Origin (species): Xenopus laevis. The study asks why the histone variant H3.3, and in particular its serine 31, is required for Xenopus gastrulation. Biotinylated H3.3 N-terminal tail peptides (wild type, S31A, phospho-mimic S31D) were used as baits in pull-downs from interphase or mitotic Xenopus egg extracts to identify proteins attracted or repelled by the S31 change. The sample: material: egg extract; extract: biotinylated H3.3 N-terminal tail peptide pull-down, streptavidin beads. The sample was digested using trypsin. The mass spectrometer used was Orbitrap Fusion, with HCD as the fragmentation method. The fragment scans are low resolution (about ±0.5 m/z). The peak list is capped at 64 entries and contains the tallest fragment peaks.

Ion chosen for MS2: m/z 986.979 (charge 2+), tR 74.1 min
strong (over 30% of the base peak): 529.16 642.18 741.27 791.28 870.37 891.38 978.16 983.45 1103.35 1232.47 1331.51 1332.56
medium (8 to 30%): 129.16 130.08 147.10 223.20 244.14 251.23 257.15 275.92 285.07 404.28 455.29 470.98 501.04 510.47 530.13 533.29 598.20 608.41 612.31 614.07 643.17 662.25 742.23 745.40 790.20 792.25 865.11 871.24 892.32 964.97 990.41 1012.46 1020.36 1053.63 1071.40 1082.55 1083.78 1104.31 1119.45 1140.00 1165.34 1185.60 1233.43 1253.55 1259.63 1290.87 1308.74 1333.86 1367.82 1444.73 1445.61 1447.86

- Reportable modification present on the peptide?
  No.

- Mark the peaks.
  {"147.10": "y1 +K", "404.28": "y4 +GAE", "533.29": "y5 +E", "662.25": "y6 +E", "790.20": "y7 +Q", "891.38": "y8 +T", "990.41": "y9 +V", "1103.35": "y10 +I", "1232.47": "y11 +E", "1331.51": "y12 +V", "1444.73": "y13 +I", "791.28": "y14++ +H", "865.11": "y15++ +F", "529.16": "b4", "642.18": "b5 +I", "741.27": "b6 +V", "870.37": "b7 +E", "983.45": "b8 +I", "1082.55": "b9 +V", "129.16": "y1-H2O", "978.16": "p-H2O++", "530.13": "b4 isotope", "643.17": "b5 isotope", "742.23": "b6 isotope", "871.24": "b7 isotope", "892.32": "y8 isotope", "1104.31": "y10 isotope", "1233.43": "y11 isotope", "1332.56": "y12 isotope", "1445.61": "y13 isotope"}

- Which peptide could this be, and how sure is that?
  DEFHIVEIVTQEEGAEK
Probability correct: 99%

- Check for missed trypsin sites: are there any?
  No.

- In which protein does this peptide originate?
  Nucleoplasmin (npm2.L, Q6GQG6), residues 58 to 74.

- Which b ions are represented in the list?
  b4, b5, b6, b7, b8 and b9.

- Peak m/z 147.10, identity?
  For m/z 147.10, the assignment is y1: the last residue (K), charge 1+.